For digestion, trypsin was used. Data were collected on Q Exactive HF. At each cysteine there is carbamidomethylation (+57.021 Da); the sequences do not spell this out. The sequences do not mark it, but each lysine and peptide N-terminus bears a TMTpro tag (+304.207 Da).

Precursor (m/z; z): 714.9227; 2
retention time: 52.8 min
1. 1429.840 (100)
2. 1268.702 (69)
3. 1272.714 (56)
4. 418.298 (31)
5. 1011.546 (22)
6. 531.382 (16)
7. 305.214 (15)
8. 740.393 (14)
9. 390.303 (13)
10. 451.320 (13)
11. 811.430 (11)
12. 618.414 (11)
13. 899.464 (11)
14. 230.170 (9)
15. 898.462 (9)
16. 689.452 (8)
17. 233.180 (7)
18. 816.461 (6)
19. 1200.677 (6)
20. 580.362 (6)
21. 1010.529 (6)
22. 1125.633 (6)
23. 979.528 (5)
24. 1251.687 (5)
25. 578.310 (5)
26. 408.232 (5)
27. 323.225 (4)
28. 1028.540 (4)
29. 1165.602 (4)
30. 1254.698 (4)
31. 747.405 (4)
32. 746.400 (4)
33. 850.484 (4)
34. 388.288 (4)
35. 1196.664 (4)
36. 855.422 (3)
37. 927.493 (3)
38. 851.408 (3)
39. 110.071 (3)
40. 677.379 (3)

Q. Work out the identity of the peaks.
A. 451.320 -> y1, 580.362 -> y2, 740.393 -> y3, 811.430 -> y4, 898.462 -> y5, 1011.546 -> y6, 418.298 -> b1, 531.382 -> b2, 618.414 -> b3, 689.452 -> b4, 390.303 -> a1, 305.214 -> whole tag

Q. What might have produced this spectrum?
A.
1. ILSACEK | 99%

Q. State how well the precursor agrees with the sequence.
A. Calculated m/z 714.9224 implies an error of +0.4 ppm.

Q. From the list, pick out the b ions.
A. b1, b2, b3 and b4.

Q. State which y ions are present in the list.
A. y1, y2, y3, y4, y5 and y6.